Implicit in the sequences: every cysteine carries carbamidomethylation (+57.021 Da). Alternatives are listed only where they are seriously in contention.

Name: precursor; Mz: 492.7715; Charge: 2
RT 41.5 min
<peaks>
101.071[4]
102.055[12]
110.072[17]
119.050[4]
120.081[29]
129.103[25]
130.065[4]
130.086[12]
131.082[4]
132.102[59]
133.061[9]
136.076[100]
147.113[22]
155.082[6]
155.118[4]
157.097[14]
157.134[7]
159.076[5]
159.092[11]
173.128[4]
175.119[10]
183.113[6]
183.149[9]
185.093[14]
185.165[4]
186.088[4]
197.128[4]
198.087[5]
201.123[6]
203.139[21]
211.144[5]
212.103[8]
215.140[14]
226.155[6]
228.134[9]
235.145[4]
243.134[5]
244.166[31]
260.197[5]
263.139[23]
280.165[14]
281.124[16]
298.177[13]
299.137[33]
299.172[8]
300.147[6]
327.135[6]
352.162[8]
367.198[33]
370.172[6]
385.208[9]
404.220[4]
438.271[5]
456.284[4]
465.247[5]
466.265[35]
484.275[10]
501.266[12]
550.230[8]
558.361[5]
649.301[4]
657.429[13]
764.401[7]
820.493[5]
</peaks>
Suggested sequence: SPISVPGGSAL
Confidence: 99%
Other possibilities: n/a
PTMs: none | Molecular formula: C43H73N11O15 | Precursor mass error: -0.3 ppm | Share of listed intensity explained: 36% | From protein: Host cell factor 1 (HCFC1, P51610) | Observed mass: 983.528 Da | Termini: one end was not made by the enzyme | Order not shown by the fragments: S1-P2, P6-S9
Annotated peaks:
<peaks>
101.071[4] <?>
102.055[12] <?>
110.072[17] <?>
119.050[4] <?>
120.081[29] <?>
129.103[25] <?>
130.065[4] <?>
130.086[12] <?>
131.082[4] <?>
132.102[59] <y1>
133.061[9] <?>
136.076[100] <?>
147.113[22] <?>
155.082[6] <?>
155.118[4] <?>
157.097[14] <a2>
157.134[7] <?>
159.076[5] <?>
159.092[11] <?>
173.128[4] <?>
175.119[10] <?>
183.113[6] <?>
183.149[9] <?>
185.093[14] <b2>
185.165[4] <?>
186.088[4] <?>
197.128[4] <?>
198.087[5] <?>
201.123[6] <?>
203.139[21] <y2>
211.144[5] <?>
212.103[8] <int PGG>
215.140[14] <?>
226.155[6] <?>
228.134[9] <?>
235.145[4] <?>
243.134[5] <?>
244.166[31] <?>
260.197[5] <?>
263.139[23] <?>
280.165[14] <b3-H2O>
281.124[16] <?>
298.177[13] <b3>
299.137[33] <int PGGS>
299.172[8] <?>
300.147[6] <?>
327.135[6] <?>
352.162[8] <?>
367.198[33] <b4-H2O>
370.172[6] <int PGGSA>
385.208[9] <b4>
404.220[4] <?>
438.271[5] <?>
456.284[4] <a5>
465.247[5] <?>
466.265[35] <b5-H2O>
484.275[10] <b5>
501.266[12] <y6>
550.230[8] <?>
558.361[5] <?>
649.301[4] <?>
657.429[13] <?>
764.401[7] <b9-H2O>
820.493[5] <?>
</peaks>

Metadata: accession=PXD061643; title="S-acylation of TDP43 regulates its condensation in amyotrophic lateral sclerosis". The specimen is from Homo sapiens. The sample: strain: SH-SY5Y; material: cells; genotype: TurboID-TDP43 wild type; extract: streptavidin pull-down. Proteins were cut into peptides with trypsin. Which instrument and fragmentation? Q Exactive and HCD.